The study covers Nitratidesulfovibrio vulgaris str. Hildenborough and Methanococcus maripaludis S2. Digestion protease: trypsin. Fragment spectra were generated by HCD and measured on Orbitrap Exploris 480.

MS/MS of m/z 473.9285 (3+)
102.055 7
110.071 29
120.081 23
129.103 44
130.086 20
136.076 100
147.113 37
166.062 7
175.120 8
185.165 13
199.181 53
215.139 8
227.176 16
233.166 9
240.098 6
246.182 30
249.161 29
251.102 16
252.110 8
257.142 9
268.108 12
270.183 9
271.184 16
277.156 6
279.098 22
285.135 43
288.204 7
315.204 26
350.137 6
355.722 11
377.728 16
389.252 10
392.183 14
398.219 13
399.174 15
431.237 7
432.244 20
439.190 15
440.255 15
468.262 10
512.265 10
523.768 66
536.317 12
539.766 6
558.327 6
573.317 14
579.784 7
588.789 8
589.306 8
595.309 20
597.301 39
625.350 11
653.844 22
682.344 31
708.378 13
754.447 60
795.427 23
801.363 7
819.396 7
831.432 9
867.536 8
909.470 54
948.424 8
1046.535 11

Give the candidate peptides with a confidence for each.
IIFHNLSYGEVK
How sure: 99%

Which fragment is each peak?
102.06 (imm. E), 110.07 (imm. H), 120.08 (imm. F), 129.10 (y1-H2O), 130.09 (y1-NH3), 136.08 (imm. Y), 147.11 (y1), 199.18 (a2), 227.18 (b2), 246.18 (y2), 251.10 (int(SY)), 252.11 (int(HN)), 257.14 (int(FH-CO)), 285.14 (int(FH)), 350.14 (int(YGE)), 398.22 (y7(2+)), 432.24 (y4), 512.27 (int(IFHN)), 523.77 (y9(2+)), 588.79 (y10-NH3(2+)), 595.31 (y5), 597.30 (y10(2+)), 625.35 (b5), 653.84 (y11(2+)), 682.34 (y6), 795.43 (y7), 909.47 (y8), 1046.54 (y9)
Another precursor seems to contribute: YLDYLPVKDPAK, 3+, precursor 474.60. Ions: 277.16 (b2), 315.20 (y3), 392.18 (b3), 558.33 (y5), 754.45 (y7), 867.54 (y8)